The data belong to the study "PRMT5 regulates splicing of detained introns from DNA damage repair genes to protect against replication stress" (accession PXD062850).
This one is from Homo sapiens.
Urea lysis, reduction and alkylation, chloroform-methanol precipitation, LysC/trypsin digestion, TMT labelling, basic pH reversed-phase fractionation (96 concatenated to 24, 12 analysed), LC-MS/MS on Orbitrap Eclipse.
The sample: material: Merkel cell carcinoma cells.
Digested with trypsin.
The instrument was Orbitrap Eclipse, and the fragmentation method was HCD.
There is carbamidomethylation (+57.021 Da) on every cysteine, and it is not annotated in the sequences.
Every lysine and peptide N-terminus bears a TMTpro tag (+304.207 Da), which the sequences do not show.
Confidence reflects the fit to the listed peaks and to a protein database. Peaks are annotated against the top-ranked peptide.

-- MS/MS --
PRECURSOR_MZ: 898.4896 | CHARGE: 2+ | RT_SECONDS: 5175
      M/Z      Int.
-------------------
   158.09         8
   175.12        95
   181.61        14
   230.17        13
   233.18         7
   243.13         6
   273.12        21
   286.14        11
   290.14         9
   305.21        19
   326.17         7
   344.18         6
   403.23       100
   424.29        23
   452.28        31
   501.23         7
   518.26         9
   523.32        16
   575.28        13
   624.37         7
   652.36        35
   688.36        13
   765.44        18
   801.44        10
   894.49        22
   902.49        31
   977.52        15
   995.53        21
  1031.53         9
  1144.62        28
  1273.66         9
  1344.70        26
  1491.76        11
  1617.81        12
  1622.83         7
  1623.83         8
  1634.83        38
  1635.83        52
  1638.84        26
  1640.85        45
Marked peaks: y1 +R = 175.12; y2 +D = 290.14; y3 +I = 403.23; y4 +D = 518.26; y5 +G = 575.28; y6 +L = 688.36; y7 +I = 801.44; y8 +T = 902.49; y9 +E = 1031.53; y10 +L = 1144.62; y11 +E = 1273.66; y12 +A = 1344.70; b1 +F = 452.28; b2 +A = 523.32; b3 +E = 652.36; b4 +L = 765.44; b5 +E = 894.49; b6 +T = 995.53; y1-NH3 = 158.09; y2-NH3 = 273.12; y4-NH3 = 501.23; b6-H2O = 977.52; a1 = 424.29; a3 = 624.37; internal EL = 243.13; internal LGD = 286.14; internal LET-H2O = 326.17; internal LET = 344.18; tag ion = 305.21
Sequence: FAELETILGDIDR (0.99)
Modified residues: only the fixed ones | Monoisotopic mass: 1794.9688 Da | Cleavages seen: 12 of 12 | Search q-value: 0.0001 | Protein match: Crooked neck-like protein 1 (CRNKL1, Q9BZJ0) | Position in protein: 646-658 | Protein's organism: Homo sapiens | Stretches of unproven order: none